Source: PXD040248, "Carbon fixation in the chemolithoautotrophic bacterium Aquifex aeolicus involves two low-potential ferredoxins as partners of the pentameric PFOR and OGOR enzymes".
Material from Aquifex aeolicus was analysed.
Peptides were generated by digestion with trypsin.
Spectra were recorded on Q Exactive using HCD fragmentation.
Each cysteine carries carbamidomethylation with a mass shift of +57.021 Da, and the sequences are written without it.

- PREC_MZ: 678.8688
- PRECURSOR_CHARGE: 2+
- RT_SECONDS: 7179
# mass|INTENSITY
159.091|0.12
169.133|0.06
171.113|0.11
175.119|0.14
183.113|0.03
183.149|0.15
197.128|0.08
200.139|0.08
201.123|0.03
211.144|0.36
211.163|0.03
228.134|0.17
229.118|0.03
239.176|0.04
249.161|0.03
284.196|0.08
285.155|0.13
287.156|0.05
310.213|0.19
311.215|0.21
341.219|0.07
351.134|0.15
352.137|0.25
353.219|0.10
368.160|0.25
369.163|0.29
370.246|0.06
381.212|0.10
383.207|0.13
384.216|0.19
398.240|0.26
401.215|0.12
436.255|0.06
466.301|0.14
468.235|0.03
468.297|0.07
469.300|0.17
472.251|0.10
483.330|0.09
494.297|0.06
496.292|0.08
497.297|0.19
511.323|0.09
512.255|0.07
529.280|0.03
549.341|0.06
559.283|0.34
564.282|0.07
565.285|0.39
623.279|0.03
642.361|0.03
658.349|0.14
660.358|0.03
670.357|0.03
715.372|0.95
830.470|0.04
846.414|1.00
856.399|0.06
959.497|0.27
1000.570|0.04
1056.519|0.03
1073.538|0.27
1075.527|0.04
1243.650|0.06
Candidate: LGLNLMGVSAPER
Posterior probability: 0.99
Mods: none; Monoisotopic mass: 1355.7231 Da; Error: -0.1 ppm; Matched intensity: 54%; Source protein: Arginine--tRNA ligase (argS, O67068); Protein positions: 570-582; Taxon: Aquifex aeolicus
Ion assignments:
b2 171.11
y1 175.12
internal LN-CO 200.14
internal LN 228.13
b3 284.20
internal GLN 285.16
internal LNL 341.22
a4 370.25
b4-NH3 381.21
y3-H2O 383.21
b4 398.24
y3 401.22
y4 472.25
a5 483.33
b5-NH3 494.30
b5 511.32
y5 559.28
b6 642.36
y6 658.35
prec-NH3(2+) 670.36
y7 715.37
y8 846.41
y9 959.50
y10-NH3 1056.52
y10 1073.54
y12 1243.65